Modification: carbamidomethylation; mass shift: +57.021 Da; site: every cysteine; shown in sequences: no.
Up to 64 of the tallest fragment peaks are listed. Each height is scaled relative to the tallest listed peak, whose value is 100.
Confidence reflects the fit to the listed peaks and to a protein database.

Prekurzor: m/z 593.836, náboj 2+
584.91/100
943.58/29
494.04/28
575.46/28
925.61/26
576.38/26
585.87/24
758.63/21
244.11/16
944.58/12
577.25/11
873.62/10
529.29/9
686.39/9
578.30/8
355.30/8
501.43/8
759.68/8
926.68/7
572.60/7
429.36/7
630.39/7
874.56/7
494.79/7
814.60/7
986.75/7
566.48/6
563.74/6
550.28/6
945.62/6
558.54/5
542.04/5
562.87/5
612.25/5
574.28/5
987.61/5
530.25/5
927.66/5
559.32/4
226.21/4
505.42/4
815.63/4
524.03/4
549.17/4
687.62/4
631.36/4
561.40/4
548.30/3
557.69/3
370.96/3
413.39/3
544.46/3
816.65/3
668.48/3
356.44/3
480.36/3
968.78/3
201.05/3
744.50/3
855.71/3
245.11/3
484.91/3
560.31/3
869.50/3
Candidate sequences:
1) SLIDKEKEPK, 0.99
Chemical formula: C52H91N13O18 | Theoretical neutral mass: 1185.6605 Da | Intensity explained: 54% | Bond coverage: 7 of 9 | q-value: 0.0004 | Taxon: Mus musculus | Neutral mass: 1185.657 Da | Stretches of unproven order: S1-L2, P9-K10
Ion assignments:
584.91 → parent-H2O++
943.58 → b8
494.04 → y8++
925.61 → b8-H2O
758.63 → y6
244.11 → y2
944.58 → b8 isotope
873.62 → y7
686.39 → b6
355.30 → y3-H2O
501.43 → y4
759.68 → y6 isotope
429.36 → b4
630.39 → y5
814.60 → b7
986.75 → y8
987.61 → y8 isotope
815.63 → b7 isotope
631.36 → y5 isotope
668.48 → b6-H2O

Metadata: The sample originates from Mus musculus. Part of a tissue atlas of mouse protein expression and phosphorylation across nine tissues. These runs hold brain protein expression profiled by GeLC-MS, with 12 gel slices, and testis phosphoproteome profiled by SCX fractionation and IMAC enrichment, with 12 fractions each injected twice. Conditions of this sample: run type: fraction series; material: brain; extract: whole proteome, in-gel tryptic digest; fraction: 1. The protease used was trypsin. Setup: LTQ Orbitrap, CID. MS2 resolution: low (0.5 m/z tolerance).